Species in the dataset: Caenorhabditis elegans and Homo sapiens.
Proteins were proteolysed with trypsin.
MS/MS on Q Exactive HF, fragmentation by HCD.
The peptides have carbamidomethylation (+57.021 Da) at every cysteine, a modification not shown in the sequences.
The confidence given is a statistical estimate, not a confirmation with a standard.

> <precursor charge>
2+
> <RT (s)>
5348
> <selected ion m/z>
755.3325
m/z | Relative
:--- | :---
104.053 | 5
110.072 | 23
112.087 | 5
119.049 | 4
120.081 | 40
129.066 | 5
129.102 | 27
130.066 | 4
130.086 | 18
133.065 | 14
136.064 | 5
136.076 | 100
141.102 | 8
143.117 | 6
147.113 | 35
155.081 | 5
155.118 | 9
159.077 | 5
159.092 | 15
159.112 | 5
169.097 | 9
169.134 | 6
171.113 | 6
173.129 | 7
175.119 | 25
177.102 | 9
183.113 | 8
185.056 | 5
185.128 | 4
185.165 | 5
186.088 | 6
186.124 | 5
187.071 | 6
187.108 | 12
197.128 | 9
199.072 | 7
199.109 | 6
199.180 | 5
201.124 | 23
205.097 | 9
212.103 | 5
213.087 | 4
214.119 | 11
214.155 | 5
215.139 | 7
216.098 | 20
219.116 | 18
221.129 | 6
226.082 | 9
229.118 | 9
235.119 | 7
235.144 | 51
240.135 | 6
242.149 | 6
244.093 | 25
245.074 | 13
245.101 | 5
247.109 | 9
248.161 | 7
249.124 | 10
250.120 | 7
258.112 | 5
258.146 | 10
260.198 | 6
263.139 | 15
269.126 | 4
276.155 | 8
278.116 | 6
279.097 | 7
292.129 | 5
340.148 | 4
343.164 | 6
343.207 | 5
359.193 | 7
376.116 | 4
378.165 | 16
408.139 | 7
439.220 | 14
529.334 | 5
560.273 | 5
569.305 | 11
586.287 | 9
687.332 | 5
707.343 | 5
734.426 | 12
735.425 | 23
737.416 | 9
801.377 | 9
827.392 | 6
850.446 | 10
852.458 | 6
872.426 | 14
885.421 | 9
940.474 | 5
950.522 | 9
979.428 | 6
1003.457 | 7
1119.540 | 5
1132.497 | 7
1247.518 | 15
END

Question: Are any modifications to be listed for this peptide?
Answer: Nope.

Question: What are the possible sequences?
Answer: VYDEMANTFYEK
ID confidence: 99%

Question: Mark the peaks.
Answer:
136.076,Y immonium
235.144,a2+
120.081,F immonium
147.113,y1+
129.102,y1-H2O+
130.086,y1-NH3+
378.165,b3+
263.139,b2+
1247.518,y10+
439.220,y3+
258.146,y2-H2O+
586.287,y4+
801.377,y6+
276.155,y2+
1003.457,y8+
1132.497,y9+
408.139,int. YDE
104.053,M immonium
687.332,y5+
376.116,int. DEM